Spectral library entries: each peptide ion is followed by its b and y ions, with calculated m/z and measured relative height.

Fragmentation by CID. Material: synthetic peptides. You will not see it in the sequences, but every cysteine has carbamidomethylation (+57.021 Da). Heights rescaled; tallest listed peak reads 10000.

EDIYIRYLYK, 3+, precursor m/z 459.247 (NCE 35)
293.665 = 200 <y4^2>
310.176 = 900 <y2>
371.716 = 7002 <y5^2>
423.260 = 500 <y3>
428.258 = 8301 <y6^2>
509.790 = 10000 <y7^2>
566.332 = 1600 <y8^2>
586.324 = 700 <y4>

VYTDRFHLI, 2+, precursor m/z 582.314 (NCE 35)
245.186 = 600 <y2>
263.139 = 400 <b2>
343.211 = 100 <y5^2>
364.187 = 200 <b3>
382.245 = 300 <y3>
451.248 = 1400 <y7^2>
460.225 = 4299 <b7^2>
479.214 = 200 <b4>
516.767 = 10000 <b8^2>
529.313 = 300 <y4>
532.780 = 700 <y8^2>
635.315 = 400 <b5>
685.414 = 700 <y5>
782.383 = 500 <b6>
800.441 = 500 <y6>
901.489 = 2000 <y7>
919.442 = 2200 <b7>
1032.526 = 100 <b8>
1064.552 = 100 <y8>

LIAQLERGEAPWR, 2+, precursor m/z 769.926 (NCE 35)
227.175 = 100 <b2>
298.213 = 200 <b3>
361.198 = 100 <y2>
426.271 = 400 <b4>
436.230 = 2000 <y7^2>
441.264 = 1300 <b8^2>
458.251 = 1600 <y3>
529.288 = 8501 <y4>
539.355 = 300 <b5>
557.294 = 300 <y9^2>
621.323 = 600 <y10^2>
656.841 = 700 <y11^2>
658.331 = 300 <y5>
668.398 = 300 <b6>
682.870 = 100 <b12^2>
713.383 = 400 <y12^2>
715.352 = 2800 <y6>
824.499 = 1200 <b7>
871.453 = 1000 <y7>
881.520 = 500 <b8>
1000.496 = 200 <y8>
1010.563 = 10000 <b9>
1081.600 = 4399 <b10>
1364.732 = 1899 <b12>

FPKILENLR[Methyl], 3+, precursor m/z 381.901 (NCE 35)
189.135 = 400 <y1>
208.634 = 100 <y3^2>
245.128 = 200 <b2>
300.199 = 500 <b5^2>
302.219 = 900 <y2>
329.698 = 200 <y5^2>
364.721 = 1300 <b6^2>
373.223 = 400 <b3>
416.262 = 2200 <y3>
421.742 = 200 <b7^2>
450.287 = 1801 <y7^2>
486.307 = 300 <b4>
498.814 = 10000 <y8^2>
545.304 = 900 <y4>
599.392 = 300 <b5>
658.388 = 100 <y5>
728.434 = 200 <b6>
771.472 = 200 <y6>

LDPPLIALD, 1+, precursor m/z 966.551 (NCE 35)
536.308 = 300 <b5>
641.387 = 100 <y6>
649.392 = 3601 <b6>
720.429 = 3301 <b7>
738.440 = 10000 <y7>
833.513 = 7202 <b8>

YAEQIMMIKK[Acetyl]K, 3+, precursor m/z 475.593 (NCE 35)
235.108 = 1100 <b2>
345.223 = 300 <y5^2>
364.150 = 100 <b3>
410.743 = 300 <y6^2>
445.313 = 100 <y3>
467.285 = 400 <y7^2>
531.314 = 1000 <y8^2>
558.397 = 100 <y4>
595.835 = 10000 <y9^2>
605.293 = 100 <b5>
631.354 = 2600 <y10^2>
689.438 = 100 <y5>

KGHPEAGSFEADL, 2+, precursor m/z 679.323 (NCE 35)
247.129 = 200 <y2>
318.166 = 100 <y3>
323.183 = 900 <b3>
447.209 = 200 <y4>
456.222 = 200 <b9^2>
520.743 = 1700 <b10^2>
549.278 = 500 <b5>
556.262 = 2600 <b11^2>
594.277 = 100 <y5>
613.775 = 10000 <b12^2>
620.315 = 500 <b6>
764.369 = 500 <b8>
809.368 = 200 <y8>
911.437 = 800 <b9>
1035.463 = 1300 <y10>
1040.480 = 1100 <b10>
1111.517 = 900 <b11>
1172.522 = 200 <y11>
1226.544 = 200 <b12>
1229.543 = 200 <y12>

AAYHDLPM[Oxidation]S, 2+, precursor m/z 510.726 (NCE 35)
253.085 = 400 <y2>
336.161 = 100 <b6^2>
350.138 = 4500 <y3>
384.687 = 400 <b7^2>
443.204 = 300 <b4>
458.205 = 10000 <b8^2>
463.222 = 400 <y4>
475.208 = 300 <y8^2>
558.231 = 400 <b5>
671.315 = 5601 <b6>
768.367 = 600 <b7>
915.403 = 300 <b8>

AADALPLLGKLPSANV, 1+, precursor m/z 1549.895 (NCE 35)
487.251 = 400 <y5>
539.282 = 200 <b6>
600.335 = 300 <y6>
652.366 = 1000 <b7>
728.430 = 400 <y7>
765.451 = 2100 <b8>
785.452 = 2100 <y8>
822.472 = 600 <b9>
898.536 = 600 <y9>
950.567 = 1100 <b10>
1063.651 = 10000 <b11>
1108.672 = 3000 <y11>
1221.757 = 200 <y12>
1247.736 = 100 <b13>
1292.794 = 700 <y13>
1318.773 = 500 <b14>
1407.821 = 200 <y14>
1432.816 = 300 <b15>

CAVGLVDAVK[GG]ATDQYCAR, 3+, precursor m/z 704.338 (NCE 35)
203.597 = 100 <y3^2>
232.075 = 500 <b2>
246.156 = 100 <y2>
331.143 = 1700 <b3>
388.165 = 200 <b4>
406.187 = 500 <y3>
457.195 = 200 <y7^2>
492.714 = 100 <y8^2>
501.249 = 500 <b5>
564.298 = 200 <b10^2>
569.250 = 600 <y4>
600.317 = 600 <b6>
613.783 = 900 <y9^2>
650.340 = 300 <b12^2>
663.317 = 500 <y10^2>
697.309 = 600 <y5>
715.344 = 100 <b7>
756.349 = 1500 <y12^2>
786.381 = 300 <b8>
805.883 = 2000 <y13^2>
812.336 = 800 <y6>
853.414 = 100 <b15^2>
862.425 = 1300 <y14^2>
885.450 = 600 <b9>
890.936 = 10000 <y15^2>
913.383 = 900 <y7>
933.430 = 200 <b16^2>
940.470 = 4399 <y16^2>
968.948 = 200 <b17^2>
975.989 = 300 <y17^2>
984.420 = 1200 <y8>
1226.558 = 400 <y9>

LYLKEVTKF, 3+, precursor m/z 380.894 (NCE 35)
166.086 = 300 <y1>
277.155 = 1200 <b2>
294.181 = 100 <y2>
324.192 = 100 <b5^2>
395.229 = 300 <y3>
424.250 = 300 <b7^2>
432.763 = 10000 <y7^2>
494.297 = 200 <y4>
514.295 = 3701 <y8^2>
623.340 = 300 <y5>